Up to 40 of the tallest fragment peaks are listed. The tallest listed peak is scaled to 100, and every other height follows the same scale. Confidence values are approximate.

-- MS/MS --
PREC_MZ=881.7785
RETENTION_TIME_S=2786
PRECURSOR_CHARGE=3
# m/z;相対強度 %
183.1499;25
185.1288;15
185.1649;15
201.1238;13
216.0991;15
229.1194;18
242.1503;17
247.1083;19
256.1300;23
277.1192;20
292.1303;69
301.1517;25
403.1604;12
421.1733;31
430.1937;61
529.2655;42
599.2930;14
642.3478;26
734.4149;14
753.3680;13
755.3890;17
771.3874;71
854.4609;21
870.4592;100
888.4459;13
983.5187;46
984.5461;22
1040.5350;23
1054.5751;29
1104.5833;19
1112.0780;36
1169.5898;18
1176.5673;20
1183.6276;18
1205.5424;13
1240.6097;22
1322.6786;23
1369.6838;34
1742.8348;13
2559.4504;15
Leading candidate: SGFEPASLKEEVGEEAIVELVEN[Ammonia-loss]GK
Match confidence: weak
Fragment annotation:
185.1288,int AI
201.1238,int SL
229.1194,int EV
256.1300,y5-18^2+
277.1192,int FE
292.1303,b3
301.1517,y3
403.1604,b4-18
421.1733,b4
430.1937,y4
529.2655,y5
642.3478,y6
771.3874,y7
870.4592,y8
1054.5751,y10
1112.0780,y21^2+
1183.6276,y11
1369.6838,y13

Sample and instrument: Species: Homo sapiens. Sample conditions: material: primary hepatic stellate cells; treatment: vehicle (PBS); time: 1 h; extract: anti-His tag co-immunoprecipitation. Cleaved with trypsin. Fragmentation: HCD; instrument: Orbitrap Fusion.